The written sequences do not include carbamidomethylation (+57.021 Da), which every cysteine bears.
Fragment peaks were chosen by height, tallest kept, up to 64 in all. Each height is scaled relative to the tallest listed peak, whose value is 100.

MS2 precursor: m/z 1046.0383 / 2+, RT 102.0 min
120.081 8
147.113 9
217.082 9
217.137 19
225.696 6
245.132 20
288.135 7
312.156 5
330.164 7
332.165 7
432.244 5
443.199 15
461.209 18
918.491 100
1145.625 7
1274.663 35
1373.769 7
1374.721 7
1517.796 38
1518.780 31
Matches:
1. MLSEIGSVENIPEFLEGVK [99%]
Molecular formula: C93H151N21O31S; Calculated monoisotopic mass: 2090.0606 Da; Precursor error: +0.7 ppm; Backbone bonds with an ion: 9 of 18; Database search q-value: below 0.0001; Species: Solanum lycopersicum; Precursor neutral mass: 2090.062 Da; Stretches of unproven order: M1-L2, G6-V8, N10-I11, P12-L15, E16-V18
Peak identities: 918.49: y8; 1517.80: y14; 1274.66: y11; 245.13: b2; 217.14: a2; 461.21: b4; 443.20: b4-H2O; 217.08: int(SE); 147.11: y1; 120.08: imm F; 1145.63: y10; 332.17: b3; 330.16: int(LSE); 312.16: int(LSE-H2O); 432.24: y4

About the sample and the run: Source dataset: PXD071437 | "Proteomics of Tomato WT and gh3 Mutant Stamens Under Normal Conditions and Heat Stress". The sample was sourced from Solanum lycopersicum. Proteins were digested with trypsin. Instrument of acquisition: Q Exactive.